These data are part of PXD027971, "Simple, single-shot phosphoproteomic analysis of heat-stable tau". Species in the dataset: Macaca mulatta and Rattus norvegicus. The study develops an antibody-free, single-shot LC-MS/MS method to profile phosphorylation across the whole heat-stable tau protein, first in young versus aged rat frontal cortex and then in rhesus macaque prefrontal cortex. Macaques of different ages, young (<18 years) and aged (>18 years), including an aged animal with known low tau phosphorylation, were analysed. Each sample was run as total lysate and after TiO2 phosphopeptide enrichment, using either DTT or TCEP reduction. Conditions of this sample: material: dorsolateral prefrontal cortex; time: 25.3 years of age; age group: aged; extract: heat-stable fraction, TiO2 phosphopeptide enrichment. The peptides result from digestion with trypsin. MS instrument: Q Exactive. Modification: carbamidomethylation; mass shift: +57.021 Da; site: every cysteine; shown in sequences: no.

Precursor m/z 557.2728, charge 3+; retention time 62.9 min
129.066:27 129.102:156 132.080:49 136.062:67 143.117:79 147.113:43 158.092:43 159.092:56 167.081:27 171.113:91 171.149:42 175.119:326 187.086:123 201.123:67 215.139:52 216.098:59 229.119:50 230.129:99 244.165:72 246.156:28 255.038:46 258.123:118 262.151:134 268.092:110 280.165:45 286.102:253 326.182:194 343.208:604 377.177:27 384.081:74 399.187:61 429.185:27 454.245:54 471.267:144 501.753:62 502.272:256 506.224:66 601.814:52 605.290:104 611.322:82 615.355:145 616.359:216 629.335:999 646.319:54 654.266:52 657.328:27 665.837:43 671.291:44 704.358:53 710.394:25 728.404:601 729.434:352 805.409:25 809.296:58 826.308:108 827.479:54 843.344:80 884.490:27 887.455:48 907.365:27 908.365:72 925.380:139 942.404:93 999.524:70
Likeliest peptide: AWGNNQDGVVASQPAR (confidence 99%)
PTMs: none
Molecular formula: C70H108N24O24
Calculated monoisotopic mass: 1668.7968 Da
Error: -0.2 ppm
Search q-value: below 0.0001
Observed mass: 1668.797 Da
Residues whose order the peaks leave open: A1-W2, G3-N4, N5-Q6, A11-S12
Peak identities: 175.119 y1; 246.156 y2; 343.208 y3; 471.267 y4; 629.335 y6; 728.404 y7; 827.479 y8; 884.490 y9; 999.524 y10; 258.123 b2; 429.185 b4; 671.291 b6; 843.344 b8; 942.404 b9; 158.092 y1-NH3; 326.182 y3-NH3; 454.245 y4-NH3; 611.322 y6-H2O; 710.394 y7-H2O; 654.266 b6-NH3; 826.308 b8-NH3; 925.380 b9-NH3; 230.129 a2; 143.117 internal VA-CO; 171.113 internal VA; 216.098 internal SQ; 159.092 imm W